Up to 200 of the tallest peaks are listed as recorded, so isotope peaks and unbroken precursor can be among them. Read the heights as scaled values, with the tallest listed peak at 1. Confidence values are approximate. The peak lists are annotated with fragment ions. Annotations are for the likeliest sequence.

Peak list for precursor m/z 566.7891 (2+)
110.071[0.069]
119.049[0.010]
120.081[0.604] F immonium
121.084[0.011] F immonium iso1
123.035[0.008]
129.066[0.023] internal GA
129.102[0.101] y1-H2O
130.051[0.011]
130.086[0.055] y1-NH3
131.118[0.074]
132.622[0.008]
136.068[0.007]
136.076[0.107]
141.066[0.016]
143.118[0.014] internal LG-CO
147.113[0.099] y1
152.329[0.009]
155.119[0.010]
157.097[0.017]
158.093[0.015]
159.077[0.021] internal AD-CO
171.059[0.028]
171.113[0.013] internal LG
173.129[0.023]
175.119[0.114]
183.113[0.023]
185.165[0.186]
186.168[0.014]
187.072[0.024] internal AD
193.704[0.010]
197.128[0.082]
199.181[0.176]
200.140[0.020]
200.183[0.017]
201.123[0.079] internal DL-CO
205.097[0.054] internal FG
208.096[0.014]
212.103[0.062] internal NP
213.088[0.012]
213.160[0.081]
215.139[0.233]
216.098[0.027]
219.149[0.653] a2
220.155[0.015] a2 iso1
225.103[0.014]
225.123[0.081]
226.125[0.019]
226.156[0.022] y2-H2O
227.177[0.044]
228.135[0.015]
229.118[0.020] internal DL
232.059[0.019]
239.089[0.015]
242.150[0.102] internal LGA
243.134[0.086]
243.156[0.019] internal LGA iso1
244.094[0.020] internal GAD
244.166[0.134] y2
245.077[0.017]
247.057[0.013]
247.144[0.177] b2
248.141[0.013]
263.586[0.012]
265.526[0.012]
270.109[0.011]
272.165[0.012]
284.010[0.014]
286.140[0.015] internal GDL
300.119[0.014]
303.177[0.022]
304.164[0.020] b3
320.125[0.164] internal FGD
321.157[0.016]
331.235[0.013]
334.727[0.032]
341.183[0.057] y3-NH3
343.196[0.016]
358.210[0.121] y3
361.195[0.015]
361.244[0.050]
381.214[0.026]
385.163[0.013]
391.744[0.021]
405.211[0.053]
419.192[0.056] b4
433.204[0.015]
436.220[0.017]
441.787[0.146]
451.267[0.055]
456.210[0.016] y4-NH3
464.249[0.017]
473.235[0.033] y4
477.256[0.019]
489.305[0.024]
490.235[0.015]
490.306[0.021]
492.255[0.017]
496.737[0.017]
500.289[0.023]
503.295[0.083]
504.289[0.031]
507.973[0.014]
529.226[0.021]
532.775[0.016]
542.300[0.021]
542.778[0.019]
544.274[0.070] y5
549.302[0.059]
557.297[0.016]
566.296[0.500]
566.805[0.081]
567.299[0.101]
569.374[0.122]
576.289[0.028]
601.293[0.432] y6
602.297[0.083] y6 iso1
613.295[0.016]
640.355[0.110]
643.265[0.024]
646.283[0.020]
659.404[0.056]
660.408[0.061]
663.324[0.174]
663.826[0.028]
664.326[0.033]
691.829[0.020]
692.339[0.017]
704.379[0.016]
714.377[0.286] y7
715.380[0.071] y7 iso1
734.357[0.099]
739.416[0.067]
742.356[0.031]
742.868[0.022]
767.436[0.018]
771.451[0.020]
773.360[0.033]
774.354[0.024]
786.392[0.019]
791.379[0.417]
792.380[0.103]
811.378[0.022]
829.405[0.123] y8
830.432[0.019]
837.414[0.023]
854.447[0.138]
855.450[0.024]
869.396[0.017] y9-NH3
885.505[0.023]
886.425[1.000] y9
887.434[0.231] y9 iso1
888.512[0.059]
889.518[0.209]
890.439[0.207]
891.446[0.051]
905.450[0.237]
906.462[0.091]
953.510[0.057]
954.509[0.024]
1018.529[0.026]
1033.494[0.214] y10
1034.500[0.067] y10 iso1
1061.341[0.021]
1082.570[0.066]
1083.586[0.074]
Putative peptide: VFGDLGADNPK
Certainty: 90%
Other candidates: none
Mods: none; Formula: C50H77N13O17; Monoisotopic mass: 1131.5560 Da; Bond coverage: 10 of 10; From protein: Acid phosphatase type 7 (ACP7, Q6ZNF0); Position in protein: 138-148; Residues the ladder does not order: none

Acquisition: Sample origin: Homo sapiens. Fragmentation was carried out by HCD.